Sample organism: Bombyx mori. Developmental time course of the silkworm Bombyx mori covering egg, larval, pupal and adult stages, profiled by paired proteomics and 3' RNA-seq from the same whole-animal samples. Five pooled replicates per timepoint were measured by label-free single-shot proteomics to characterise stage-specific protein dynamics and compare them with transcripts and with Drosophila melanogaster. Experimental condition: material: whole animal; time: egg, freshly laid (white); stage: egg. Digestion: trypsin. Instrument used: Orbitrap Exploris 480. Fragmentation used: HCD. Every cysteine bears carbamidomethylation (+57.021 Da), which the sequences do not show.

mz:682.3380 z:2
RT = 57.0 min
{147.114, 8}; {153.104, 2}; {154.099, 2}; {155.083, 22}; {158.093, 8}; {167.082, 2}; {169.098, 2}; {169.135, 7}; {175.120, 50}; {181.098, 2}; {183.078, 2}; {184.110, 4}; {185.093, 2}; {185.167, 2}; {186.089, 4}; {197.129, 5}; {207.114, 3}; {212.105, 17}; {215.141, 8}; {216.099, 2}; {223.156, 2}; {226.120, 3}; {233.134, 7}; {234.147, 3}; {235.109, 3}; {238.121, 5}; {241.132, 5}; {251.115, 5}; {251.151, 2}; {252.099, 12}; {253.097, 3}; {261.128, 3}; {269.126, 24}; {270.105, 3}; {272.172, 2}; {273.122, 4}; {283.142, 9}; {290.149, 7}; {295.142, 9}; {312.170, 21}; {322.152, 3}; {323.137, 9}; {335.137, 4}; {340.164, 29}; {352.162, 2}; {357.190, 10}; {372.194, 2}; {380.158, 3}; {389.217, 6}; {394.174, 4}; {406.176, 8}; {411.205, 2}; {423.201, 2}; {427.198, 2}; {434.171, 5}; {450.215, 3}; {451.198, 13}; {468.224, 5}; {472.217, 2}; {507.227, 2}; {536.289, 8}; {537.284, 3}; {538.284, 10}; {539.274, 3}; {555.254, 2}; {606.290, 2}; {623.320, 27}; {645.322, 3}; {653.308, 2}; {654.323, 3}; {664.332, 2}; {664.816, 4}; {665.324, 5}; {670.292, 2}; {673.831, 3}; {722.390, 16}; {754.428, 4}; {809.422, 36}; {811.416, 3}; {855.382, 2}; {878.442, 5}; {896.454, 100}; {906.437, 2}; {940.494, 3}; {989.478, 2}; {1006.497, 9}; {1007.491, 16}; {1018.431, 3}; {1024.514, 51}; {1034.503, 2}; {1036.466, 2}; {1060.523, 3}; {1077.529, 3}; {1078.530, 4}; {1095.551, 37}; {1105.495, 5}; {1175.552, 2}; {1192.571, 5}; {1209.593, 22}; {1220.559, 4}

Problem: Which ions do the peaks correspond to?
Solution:
* 175.12 = y1
* 290.15 = y2
* 389.22 = y3
* 536.29 = y4
* 623.32 = y5
* 722.39 = y6
* 809.42 = y7
* 896.45 = y8
* 1024.51 = y9
* 1095.55 = y10
* 1209.59 = y11
* 155.08 = b2
* 269.13 = b3
* 340.16 = b4
* 468.22 = b5
* 555.25 = b6
* 158.09 = y1-NH3
* 273.12 = y2-NH3
* 372.19 = y3-NH3
* 606.29 = y5-NH3
* 878.44 = y8-H2O
* 1006.50 = y9-H2O
* 1007.49 = y9-NH3
* 1078.53 = y10-NH3
* 539.27 = y10-H2O++
* 1192.57 = y11-NH3
* 251.12 = b3-H2O
* 252.10 = b3-NH3
* 322.15 = b4-H2O
* 323.14 = b4-NH3
* 450.22 = b5-H2O
* 451.20 = b5-NH3
* 241.13 = a3
* 312.17 = a4
* 673.83 = prec-NH3++
* 184.11 = int(PN-CO)
* 186.09 = int(NA)
* 207.11 = int(SF-CO)
* 212.11 = int(PN)
* 216.10 = int(QS)
* 235.11 = int(SF)
* 283.14 = int(PNA)
* 411.21 = int(PNAQ)

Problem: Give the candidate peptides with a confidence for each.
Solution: GPNAQSSVSFVDR
Estimated probability: 99%

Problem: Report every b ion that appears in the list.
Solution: b2, b3, b4, b5 and b6.